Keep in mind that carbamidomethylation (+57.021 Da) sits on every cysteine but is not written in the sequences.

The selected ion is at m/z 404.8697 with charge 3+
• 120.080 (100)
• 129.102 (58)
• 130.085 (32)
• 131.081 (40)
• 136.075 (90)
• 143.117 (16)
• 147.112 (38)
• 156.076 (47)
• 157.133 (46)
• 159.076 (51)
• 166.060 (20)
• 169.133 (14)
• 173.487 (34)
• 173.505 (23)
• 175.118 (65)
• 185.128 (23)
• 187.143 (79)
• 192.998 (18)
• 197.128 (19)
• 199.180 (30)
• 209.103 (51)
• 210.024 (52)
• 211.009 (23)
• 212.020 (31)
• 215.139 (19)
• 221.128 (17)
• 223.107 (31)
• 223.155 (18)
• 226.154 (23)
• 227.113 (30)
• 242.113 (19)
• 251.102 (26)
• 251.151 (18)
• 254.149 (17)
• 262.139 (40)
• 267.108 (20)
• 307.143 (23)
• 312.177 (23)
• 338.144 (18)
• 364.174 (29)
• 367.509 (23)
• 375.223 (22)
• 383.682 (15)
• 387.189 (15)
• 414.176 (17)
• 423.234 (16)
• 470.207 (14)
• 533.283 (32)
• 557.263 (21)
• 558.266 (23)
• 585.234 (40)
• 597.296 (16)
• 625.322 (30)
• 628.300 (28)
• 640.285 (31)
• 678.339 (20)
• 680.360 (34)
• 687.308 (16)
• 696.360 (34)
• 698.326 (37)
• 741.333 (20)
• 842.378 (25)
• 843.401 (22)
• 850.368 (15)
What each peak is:
- 120.080: imm. F
- 129.102: y1-H2O
- 130.085: y1-NH3
- 147.112: y1
- 307.143: y2
- 364.174: y3
- 640.285: y5
- 741.333: y6
- 842.378: y7
Candidates, best first:
* KEITTFEGCK (likely)

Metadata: In terms of species, the sample is from Mus musculus. Protein cleavage by trypsin. These are HCD spectra acquired on Orbitrap Fusion Lumos.